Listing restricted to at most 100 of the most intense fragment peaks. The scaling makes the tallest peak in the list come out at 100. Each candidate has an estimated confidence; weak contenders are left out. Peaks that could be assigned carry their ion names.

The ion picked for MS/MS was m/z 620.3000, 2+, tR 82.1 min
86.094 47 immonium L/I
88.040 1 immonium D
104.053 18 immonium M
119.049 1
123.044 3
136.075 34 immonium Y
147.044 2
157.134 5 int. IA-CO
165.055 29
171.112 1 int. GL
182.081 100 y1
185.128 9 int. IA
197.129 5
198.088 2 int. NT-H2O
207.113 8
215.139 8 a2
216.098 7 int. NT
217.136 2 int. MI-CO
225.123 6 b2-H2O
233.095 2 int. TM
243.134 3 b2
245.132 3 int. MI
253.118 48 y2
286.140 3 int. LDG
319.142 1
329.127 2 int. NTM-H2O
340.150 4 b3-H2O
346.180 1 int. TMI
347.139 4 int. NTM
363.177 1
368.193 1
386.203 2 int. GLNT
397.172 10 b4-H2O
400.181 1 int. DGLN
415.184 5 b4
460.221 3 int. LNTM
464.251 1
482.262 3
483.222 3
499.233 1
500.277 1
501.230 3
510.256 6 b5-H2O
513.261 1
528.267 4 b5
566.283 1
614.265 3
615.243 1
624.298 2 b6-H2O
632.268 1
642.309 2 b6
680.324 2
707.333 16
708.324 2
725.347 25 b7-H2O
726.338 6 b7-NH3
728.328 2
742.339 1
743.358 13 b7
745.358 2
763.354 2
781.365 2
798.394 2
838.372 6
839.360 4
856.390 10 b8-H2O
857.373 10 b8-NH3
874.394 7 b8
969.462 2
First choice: ELDGLNTMIAY
How sure: secure
Runners-up: none close
Cleavages seen: 8 of 10

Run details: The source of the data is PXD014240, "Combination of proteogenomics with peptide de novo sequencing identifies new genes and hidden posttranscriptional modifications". Material from Sordaria macrospora was analysed. Conditions of this sample: strain: R19027 (wild type); genotype: wild type; genome: PRJNA391581; material: mycelium; time: 7 days; medium: BMM liquid medium; method: trypsin digestion, pH 8. Digestion was done with trypsin.